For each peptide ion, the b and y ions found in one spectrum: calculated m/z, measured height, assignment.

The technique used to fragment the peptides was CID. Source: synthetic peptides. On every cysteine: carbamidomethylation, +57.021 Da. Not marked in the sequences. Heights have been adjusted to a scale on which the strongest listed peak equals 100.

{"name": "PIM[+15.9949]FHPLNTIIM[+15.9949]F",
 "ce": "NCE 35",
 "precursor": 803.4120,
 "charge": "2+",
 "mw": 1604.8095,
 "mz": [313.12,358.18,426.21,426.73,483.75,505.25,534.27,539.29,590.81,624.83,640.34,642.31,647.35,698.34,720.87,739.36,754.38,754.89,852.44,964.52,966.49,1067.53,1101.58,1180.62,1248.64,1293.70,1395.68],
 "rel_int": [34,4,28,6,2,4,8,4,21,4,8,32,40,6,75,13,11,11,17,30,19,15,4,68,4,100,4],
 "ann": ["y2","b3","y3","b7²⁺","b8²⁺","b4","b9²⁺","y4","b10²⁺","y10²⁺","y5","b5","b11²⁺","y11²⁺","b12²⁺","b6","y6","y12²⁺","b7","y8","b8","b9","y9","b10","y10","b11","y11"]}

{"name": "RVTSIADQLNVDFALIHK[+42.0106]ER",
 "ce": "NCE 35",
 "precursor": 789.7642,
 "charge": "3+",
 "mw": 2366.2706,
 "mz": [256.18,304.16,306.17,314.69,357.22,362.71,372.21,419.25,436.24,444.26,454.77,474.27,492.78,528.30,549.80,557.34,585.82,599.33,611.33,628.38,635.35,656.85,692.37,724.41,730.38,743.40,748.91,765.90,812.94,822.44,837.49,870.46,871.46,878.98,905.98,908.53,947.51,962.52,984.55,1006.03,1032.57,1055.60,1056.56,1097.09,1098.59,1106.09,1170.63,1197.66,1269.69,1312.69,1383.74,1459.75,1496.82,1530.79,1643.88,1739.91,1756.96],
 "rel_int": [2,5,10,2,13,6,4,8,4,7,16,36,8,25,6,20,12,29,100,23,7,20,15,77,16,45,22,25,12,10,45,17,43,6,6,41,21,11,37,24,43,34,12,26,40,5,51,13,13,27,10,2,2,8,6,1,5],
 "ann": ["b2","y2","y4²⁺","b6²⁺","b3","y5²⁺","b7²⁺","y6²⁺","b8²⁺","b4","y7²⁺","y3","b9²⁺","y8²⁺","b10²⁺","b5","y9²⁺","b11²⁺","y4","b6","y10²⁺","b12²⁺","y11²⁺","y5","b13²⁺","b7","y12²⁺","b14²⁺","y13²⁺","b15²⁺","y6","y14²⁺","b8","b16²⁺","y15²⁺","y7","b17²⁺","y16²⁺","b9","y17²⁺","b18²⁺","y8","y18²⁺","b19²⁺","b10","y19²⁺","y9","b11","y10","b12","y11","b13","y12","b14","b15","y14","b16"]}

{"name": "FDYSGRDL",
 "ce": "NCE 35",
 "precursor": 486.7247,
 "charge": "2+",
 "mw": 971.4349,
 "mz": [247.13,263.10,355.68,403.23,421.18,426.17,460.25,513.20,547.28,710.35,726.32,825.37,841.35],
 "rel_int": [2,48,12,3,13,17,36,8,55,100,3,9,4],
 "ann": ["y2","b2","y6²⁺","y3","b7²⁺","b3","y4","b4","y5","y6","b6","y7","b7"]}

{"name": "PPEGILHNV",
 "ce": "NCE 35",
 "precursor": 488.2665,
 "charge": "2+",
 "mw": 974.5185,
 "mz": [232.13,324.16,369.19,372.71,381.18,429.73,439.74,482.27,494.26,607.34,652.38,744.40,781.42,858.45,878.47],
 "rel_int": [7,2,6,18,4,100,20,3,2,9,2,22,2,1,5],
 "ann": ["y2","b3","y3","b7²⁺","b4","b8²⁺","y8²⁺","y4","b5","b6","y6","b7","y7","b8","y8"]}

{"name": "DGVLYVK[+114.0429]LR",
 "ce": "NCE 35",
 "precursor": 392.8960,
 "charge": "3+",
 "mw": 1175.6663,
 "mz": [173.06,175.12,265.67,272.12,288.20,315.21,385.21,396.74,445.24,453.28,501.78,502.82,530.34,531.33,548.27,629.41,647.34,792.47],
 "rel_int": [4,4,16,17,16,17,13,6,4,100,1,12,22,15,6,11,2,1],
 "ann": ["b2","y1","y3²⁺","b3","y2","y4²⁺","b4","y5²⁺","b7²⁺","y6²⁺","b8²⁺","y7²⁺","y3","y8²⁺","b5","y4","b6","y5"]}